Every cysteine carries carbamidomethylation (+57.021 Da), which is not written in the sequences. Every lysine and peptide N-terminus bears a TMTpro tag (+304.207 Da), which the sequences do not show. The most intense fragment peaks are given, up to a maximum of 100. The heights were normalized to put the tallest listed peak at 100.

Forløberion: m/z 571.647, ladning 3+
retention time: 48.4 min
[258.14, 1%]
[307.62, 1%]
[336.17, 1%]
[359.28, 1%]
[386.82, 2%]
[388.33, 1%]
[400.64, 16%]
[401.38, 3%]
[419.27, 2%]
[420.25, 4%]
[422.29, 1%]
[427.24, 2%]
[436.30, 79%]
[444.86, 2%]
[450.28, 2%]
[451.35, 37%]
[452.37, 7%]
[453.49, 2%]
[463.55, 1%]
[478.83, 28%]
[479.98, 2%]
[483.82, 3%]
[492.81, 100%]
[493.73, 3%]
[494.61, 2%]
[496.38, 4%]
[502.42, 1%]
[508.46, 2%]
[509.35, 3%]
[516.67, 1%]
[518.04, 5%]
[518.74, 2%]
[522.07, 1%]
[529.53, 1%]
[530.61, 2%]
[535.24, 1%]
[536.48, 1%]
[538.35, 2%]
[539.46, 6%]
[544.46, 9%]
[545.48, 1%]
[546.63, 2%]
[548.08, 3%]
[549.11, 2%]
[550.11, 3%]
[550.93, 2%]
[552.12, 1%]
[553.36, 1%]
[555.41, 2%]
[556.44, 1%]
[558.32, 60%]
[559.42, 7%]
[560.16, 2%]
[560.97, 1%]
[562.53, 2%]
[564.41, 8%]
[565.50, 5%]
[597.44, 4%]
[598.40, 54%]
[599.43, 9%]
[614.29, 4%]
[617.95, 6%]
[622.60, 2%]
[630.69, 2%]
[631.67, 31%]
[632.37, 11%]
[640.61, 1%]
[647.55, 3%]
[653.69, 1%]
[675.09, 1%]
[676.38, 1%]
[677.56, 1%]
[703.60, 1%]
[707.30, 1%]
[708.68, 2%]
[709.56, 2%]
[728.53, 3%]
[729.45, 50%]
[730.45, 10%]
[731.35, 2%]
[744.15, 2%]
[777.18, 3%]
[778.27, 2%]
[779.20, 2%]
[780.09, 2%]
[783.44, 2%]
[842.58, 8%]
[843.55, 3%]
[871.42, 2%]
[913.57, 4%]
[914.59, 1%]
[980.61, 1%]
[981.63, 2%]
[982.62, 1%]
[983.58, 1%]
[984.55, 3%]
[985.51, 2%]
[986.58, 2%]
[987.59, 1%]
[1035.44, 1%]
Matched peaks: 400.64 [b5 2+]; 420.25 [b1]; 436.30 [b6 2+]; 451.35 [y1]; 452.37 [y1 isotope]; 492.81 [b7 2+]; 558.32 [b8 2+]; 598.40 [y2]; 599.43 [y2 isotope]; 614.29 [b3]; 631.67 [b9 2+]; 647.55 [y9 2+]; 729.45 [y3]; 730.45 [y3 isotope]; 842.58 [y4]; 843.55 [y4 isotope]; 913.57 [y5]; 914.59 [y5 isotope]; 984.55 [b7]; 985.51 [b7 isotope]
Candidate peptides:
* DGHGEAIMFK (0.99)
Modified residues: only the fixed ones | Molecular formula: C64[13C]14H123N15[15N]4O21S | Calculated mass: 1711.9213 Da | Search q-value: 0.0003 | Protein match: Protein-arginine deiminase type-2 (PADI2, Q9Y2J8) | Residues whose order the peaks leave open: G2-H3, G4-E5

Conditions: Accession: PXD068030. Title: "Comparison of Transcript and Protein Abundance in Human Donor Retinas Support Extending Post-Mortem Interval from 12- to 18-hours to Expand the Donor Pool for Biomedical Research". The specimen is from Homo sapiens. Sample conditions: material: retina (macular punch inferior to fovea); mixed in multiplex: post-mortem interval 12 h and 18 h, 7 donors; fraction: high pH fraction 26% acetonitrile. The peptides come from proteins digested with trypsin. Instrument: Orbitrap Eclipse, CID. MS2 resolution: low (0.5 m/z tolerance).